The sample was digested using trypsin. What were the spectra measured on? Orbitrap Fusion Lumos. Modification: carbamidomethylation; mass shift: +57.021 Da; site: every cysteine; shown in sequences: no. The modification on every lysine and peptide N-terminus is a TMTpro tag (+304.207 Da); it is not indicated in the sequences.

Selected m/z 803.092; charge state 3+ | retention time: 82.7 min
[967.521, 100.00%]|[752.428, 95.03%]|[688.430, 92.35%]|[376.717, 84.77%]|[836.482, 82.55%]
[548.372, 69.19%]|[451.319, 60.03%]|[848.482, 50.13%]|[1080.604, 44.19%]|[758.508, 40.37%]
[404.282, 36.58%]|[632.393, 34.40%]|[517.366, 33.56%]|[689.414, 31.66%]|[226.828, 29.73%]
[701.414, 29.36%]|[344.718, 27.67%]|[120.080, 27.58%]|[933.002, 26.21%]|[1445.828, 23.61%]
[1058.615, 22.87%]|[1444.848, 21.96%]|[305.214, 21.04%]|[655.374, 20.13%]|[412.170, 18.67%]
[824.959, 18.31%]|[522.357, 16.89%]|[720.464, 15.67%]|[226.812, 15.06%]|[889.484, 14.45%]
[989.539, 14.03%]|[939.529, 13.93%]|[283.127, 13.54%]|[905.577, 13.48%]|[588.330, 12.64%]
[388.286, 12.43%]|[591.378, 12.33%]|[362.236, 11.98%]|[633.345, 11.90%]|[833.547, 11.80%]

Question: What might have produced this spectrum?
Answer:
#1 VIN[+0.9840]GFMIQGGGFEPGM[+15.9949]K [0.90]
#2 VIN[+0.9840]GFMIQGGGFEP[+15.9949]GMK [0.05]
The peaks do not settle the modification site.

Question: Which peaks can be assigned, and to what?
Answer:
451.319: y_1
655.374: y_3
752.428: y_4
376.717: y_4²⁺
404.282: b_1
517.366: b_2
632.393: b_3
689.414: b_4
836.482: b_5
967.521: b_6
1080.604: b_7
591.378: y_3-CH4SO
688.430: y_4-CH4SO
344.718: y_4-CH4SO²⁺
939.529: a_6
120.080: F immonium
305.214: tag ion

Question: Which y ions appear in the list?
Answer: y1, y3 and y4.